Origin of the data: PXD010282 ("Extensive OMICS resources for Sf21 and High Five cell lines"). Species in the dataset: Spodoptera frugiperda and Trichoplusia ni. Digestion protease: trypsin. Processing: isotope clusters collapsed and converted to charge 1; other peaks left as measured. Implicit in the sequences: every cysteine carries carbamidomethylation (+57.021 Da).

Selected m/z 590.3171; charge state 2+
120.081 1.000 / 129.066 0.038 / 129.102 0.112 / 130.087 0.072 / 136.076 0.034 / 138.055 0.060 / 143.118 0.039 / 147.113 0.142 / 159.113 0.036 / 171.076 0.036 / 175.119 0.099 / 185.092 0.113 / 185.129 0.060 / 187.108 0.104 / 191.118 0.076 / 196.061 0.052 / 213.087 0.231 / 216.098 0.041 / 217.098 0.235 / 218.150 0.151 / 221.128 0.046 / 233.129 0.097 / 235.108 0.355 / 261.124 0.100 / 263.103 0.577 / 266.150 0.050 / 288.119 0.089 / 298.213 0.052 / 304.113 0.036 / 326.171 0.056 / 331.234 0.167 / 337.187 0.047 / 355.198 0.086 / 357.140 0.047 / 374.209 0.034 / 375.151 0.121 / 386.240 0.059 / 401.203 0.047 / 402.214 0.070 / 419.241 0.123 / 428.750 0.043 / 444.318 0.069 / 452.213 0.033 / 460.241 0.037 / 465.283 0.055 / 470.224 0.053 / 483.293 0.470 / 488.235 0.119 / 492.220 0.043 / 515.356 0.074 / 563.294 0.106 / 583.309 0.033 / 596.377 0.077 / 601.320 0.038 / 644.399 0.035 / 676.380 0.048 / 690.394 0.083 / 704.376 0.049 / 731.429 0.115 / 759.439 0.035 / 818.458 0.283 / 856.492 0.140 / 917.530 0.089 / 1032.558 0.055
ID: FDVSSEALLAK
Confidence in the match: confident, 99%
PTMs: none; Monoisotopic mass: 1178.6183 Da; Matched intensity: 54%; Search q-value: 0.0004; Protein: G kinase-anchoring protein 1 (LOC118273922, A0A2H1VVD9); Position in protein: 317-327; Protein's organism: Spodoptera frugiperda; Measured neutral mass: 1178.620 Da
Annotation: 120.081 (imm F) | 129.102 (y1-H2O) | 130.087 (y1-NH3) | 147.113 (y1) | 159.113 (internal VS-CO) | 185.129 (internal AL) | 187.108 (internal VS) | 218.150 (y2) | 235.108 (a2) | 263.103 (b2) | 288.119 (internal SEA) | 298.213 (internal ALL) | 304.113 (internal SSE) | 331.234 (y3) | 375.151 (internal SSEA) | 401.203 (internal SEAL) | 444.318 (y4) | 515.356 (y5) | 644.399 (y6) | 731.429 (y7) | 818.458 (y8) | 917.530 (y9) | 1032.558 (y10)